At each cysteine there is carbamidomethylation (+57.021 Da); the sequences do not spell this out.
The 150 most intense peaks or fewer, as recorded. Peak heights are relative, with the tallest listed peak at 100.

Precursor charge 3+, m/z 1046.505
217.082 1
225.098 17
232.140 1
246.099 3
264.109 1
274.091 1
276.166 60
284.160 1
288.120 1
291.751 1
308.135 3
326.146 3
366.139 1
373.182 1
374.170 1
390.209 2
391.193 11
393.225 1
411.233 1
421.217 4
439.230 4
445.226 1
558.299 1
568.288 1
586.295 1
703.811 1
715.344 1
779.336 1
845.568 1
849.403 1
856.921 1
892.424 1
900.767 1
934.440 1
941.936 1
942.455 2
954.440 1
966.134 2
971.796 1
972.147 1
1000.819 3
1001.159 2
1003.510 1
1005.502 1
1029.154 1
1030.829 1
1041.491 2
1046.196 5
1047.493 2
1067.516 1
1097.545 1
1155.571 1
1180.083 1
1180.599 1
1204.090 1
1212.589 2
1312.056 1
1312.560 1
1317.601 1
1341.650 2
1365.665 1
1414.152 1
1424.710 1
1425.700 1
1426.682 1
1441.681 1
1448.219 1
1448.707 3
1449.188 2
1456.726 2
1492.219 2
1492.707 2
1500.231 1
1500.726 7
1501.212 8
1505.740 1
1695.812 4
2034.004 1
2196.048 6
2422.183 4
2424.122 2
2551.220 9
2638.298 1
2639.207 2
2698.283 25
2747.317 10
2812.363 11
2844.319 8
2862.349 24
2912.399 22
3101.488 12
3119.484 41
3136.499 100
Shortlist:
1) HSTIFENLANKADRDQYELLCLDN(deam)TR: 0.70
2) HSTIFENLANKADRDQYELLCLDNTR isolated at M+1: 0.15
Precursor neutral mass: 3136.493 Da
Fragment matches (best match):
217.08	N(deam)T internal
225.10	b2
276.17	y2
308.14	b3-18
326.15	b3
373.18	y3-18
374.17	y3-17
391.19	y3
411.23	a4
421.22	b4-18
439.23	b4
568.29	b5-18
586.30	b5
715.34	b6
779.34	y6
856.92	b15(2+)
892.42	y7
941.94	y15(2+)
942.46	b8
1000.82	y25(3+)
1001.16	y25(3+) isotope
1005.50	y8
1180.08	b20(2+)
1365.67	b23-17(2+)
1448.22	y24-18(2+)
1448.71	y24-17(2+)
1492.22	y25-17(2+)
1500.73	y25(2+)
1695.81	b15-17
2196.05	y18
2747.32	b23
2812.36	y23
2844.32	b24-18
2862.35	b24

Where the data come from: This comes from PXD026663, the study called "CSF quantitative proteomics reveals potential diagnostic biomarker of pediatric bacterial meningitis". Source species: Homo sapiens. Sample details: material: cerebrospinal fluid. Peptides were generated by digestion with trypsin. Measurements were performed with Q Exactive as the instrument. Processing: isotope clusters collapsed and converted to charge 1; other peaks left as measured.